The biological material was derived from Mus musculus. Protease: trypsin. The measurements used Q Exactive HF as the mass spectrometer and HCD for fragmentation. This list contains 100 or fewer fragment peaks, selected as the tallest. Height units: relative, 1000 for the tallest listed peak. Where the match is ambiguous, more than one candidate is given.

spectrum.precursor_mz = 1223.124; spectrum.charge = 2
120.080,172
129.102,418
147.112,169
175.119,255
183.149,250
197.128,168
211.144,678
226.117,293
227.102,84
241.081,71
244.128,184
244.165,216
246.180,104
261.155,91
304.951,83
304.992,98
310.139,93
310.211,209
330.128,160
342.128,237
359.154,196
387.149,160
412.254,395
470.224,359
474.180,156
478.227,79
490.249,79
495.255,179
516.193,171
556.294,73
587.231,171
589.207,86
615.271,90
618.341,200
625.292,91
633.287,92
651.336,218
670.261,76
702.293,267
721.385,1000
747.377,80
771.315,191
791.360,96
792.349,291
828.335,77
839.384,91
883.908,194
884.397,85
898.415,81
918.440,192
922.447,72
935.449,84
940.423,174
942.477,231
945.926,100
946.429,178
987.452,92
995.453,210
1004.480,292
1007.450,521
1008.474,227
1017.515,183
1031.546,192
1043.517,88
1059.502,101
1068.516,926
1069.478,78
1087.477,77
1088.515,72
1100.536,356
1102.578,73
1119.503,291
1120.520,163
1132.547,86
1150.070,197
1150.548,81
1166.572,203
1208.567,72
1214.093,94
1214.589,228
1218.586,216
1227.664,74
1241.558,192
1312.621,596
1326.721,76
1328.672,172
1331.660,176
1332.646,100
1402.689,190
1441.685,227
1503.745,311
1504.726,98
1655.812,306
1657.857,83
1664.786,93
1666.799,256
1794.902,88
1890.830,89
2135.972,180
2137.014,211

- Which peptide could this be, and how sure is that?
  IPVPEDKYTALVDQEEKEDVK 0.99

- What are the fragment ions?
  721.385: b13++ | 1068.516: y18++ | 211.144: b2 | 129.102: y1-H2O | 470.224: int(PEDK) | 1100.536: b19++ | 1503.745: y13 | 1004.480: y8 | 1119.503: y9 | 1666.799: y14 | 183.149: a2 | 342.128: int(PED) | 942.477: b8 | 1214.589: prec-NH3++ | 651.336: b6 | 1218.586: y10 | 310.211: b3 | 1166.572: y20++ | 618.341: y5 | 1150.070: b20++ | 1402.689: y12 | 1331.660: y11 | 147.112: y1 | 387.149: int(QEE) | 246.180: y2 | 1059.502: y18-H2O++ | 987.452: y8-NH3 | 633.287: int(PEDKY) | 1794.902: y15 | 747.377: y6 | 490.249: y4 | 1326.721: b12 | 1227.664: b11

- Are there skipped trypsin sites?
  Uncut after K7 and K17; total 2.

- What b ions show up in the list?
  b2, b3, b6, b8, b11, b12, b13, b19 and b20.

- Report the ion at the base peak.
  That's b13++ at m/z 721.385, in other words the first 13 residues (IPVPEDKYTALVD), charge 2+.